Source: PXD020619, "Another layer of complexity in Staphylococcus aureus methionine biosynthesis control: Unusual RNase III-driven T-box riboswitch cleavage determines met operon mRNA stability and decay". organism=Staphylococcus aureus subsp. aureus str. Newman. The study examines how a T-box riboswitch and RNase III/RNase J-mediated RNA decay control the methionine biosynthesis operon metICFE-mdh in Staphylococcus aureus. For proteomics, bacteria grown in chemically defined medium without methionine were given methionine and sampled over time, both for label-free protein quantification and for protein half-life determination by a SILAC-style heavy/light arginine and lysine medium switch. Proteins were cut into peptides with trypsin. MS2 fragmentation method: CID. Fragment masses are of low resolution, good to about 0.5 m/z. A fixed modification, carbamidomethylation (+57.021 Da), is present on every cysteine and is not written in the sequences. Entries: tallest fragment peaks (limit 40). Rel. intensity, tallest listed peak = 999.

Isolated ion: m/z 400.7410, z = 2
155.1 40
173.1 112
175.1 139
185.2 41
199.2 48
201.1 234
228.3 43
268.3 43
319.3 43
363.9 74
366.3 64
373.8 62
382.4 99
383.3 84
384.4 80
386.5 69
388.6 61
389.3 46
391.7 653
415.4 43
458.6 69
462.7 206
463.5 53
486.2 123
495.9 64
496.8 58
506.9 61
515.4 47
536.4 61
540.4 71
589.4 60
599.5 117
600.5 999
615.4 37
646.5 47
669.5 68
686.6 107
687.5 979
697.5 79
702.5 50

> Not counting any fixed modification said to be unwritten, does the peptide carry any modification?
Yes. To be listed: a heavy SILAC label on K7.

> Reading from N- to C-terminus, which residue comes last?
Lysine, symbol K.

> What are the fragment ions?
mz,ion
155.1,y1
268.3,y2
415.4,y3
486.2,y4
600.5,y5
687.5,y6
201.1,b2
646.5,b6
669.5,y6-18
515.4,b5-18
173.1,a2
391.7,precursor-18^2

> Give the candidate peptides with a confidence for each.
#1 ISNAFLK(+8.01), confident, 99%